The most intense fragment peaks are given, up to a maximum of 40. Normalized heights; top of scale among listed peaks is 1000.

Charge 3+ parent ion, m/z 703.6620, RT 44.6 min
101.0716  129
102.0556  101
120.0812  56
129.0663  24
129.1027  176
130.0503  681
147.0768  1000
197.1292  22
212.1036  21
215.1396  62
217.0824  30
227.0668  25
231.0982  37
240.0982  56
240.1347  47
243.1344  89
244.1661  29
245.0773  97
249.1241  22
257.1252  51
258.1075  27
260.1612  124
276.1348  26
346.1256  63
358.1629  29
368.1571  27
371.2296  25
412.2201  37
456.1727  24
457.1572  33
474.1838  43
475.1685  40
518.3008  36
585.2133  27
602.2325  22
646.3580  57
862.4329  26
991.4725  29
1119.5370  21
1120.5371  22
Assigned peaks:
y1 +Q	147.0768
y2 +L	260.1612
b2 +IE	243.1344
b3 +K	371.2296
b4 +F	518.3008
b5 +Q	646.3580
b7 +SE	862.4329
b8 +E	991.4725
b9 +Q	1119.5370
y1-H2O	129.0663
y1-NH3	130.0503
a2	215.1396
int(SE)	217.0824
int(ED-H2O)	227.0668
int(TE)	231.0982
int(EQ-H2O)	240.0982
int(ED)	245.0773
int(QQ)	257.1252
int(EQ)	258.1075
int(FQ)	276.1348
int(SEE)	346.1256
int(DEL)	358.1629
int(QSEE)	474.1838
int(TEDE)	475.1685
Imm-Q	101.0716
Imm-E	102.0556
Imm-F	120.0812
b9 isotope	1120.5371
Suggested sequence: IEKFQSEEQQQTEDELQ - secure
Formula: C88H137N23O37; Mass error: +4.5 ppm; Matched intensity: 86%; Bonds covered: 9 of 16; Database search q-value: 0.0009; Source protein: Beta-casein (CSN2, P02666); Residues: 45-61; Species: Bos taurus; Specificity: one end was not made by the enzyme; Order not fixed by the main ion series: I1-E2, S6-E7, Q10-E15

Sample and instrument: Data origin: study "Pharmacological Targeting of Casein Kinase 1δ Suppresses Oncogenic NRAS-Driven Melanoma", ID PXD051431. Material from Homo sapiens was analysed. Recorded for this sample: strain: SK-MEL-103; material: cells; treatment: bait: empty vector (FLAG-S); extract: tandem affinity purification (anti-FLAG then S-protein). Proteolysis was carried out with trypsin. Data were collected with HCD fragmentation on Q Exactive.